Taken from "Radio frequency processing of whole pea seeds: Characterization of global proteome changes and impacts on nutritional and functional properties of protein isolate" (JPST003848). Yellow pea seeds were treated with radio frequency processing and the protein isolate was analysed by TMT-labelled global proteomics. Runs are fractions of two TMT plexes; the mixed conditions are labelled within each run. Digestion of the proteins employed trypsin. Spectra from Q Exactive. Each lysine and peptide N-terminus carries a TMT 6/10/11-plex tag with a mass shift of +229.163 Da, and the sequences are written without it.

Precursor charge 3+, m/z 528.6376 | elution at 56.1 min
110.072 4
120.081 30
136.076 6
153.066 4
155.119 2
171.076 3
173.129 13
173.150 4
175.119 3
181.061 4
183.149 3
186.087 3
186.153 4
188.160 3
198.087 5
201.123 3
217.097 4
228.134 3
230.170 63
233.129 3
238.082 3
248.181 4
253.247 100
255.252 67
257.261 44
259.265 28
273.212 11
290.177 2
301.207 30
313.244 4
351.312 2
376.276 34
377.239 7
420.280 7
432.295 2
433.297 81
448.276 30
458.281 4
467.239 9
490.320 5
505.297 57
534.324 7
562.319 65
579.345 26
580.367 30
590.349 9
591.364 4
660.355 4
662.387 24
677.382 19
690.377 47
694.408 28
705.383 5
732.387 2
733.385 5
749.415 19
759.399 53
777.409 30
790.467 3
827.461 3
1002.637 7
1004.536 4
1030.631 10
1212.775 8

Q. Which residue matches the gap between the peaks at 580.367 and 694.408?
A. The distance between the peaks is 114.041, which fits the residue mass of asparagine (N), 114.043.

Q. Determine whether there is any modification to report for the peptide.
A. No reportable modification.

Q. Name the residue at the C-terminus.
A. Residue: lysine (K).

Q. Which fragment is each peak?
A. 433.297 y2, 562.319 b4, 230.170 cleaved tag, 505.297 b3, 759.399 b6-H2O, 690.377 b5, 376.276 y1, 448.276 b2, 580.367 y3, 301.207 b1, 120.081 imm F, 777.409 b6, 694.408 y4, 662.387 a5, 677.382 y4-NH3, 749.415 a6, 173.129 internal SL-CO, 273.212 a1, 420.280 a2, 534.324 a4, 1004.536 b8, 186.087 internal GQ, 790.467 y5-NH3, 201.123 internal SL, 228.134 internal LN

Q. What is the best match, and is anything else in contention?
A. AFGGQSLNFGK (99%)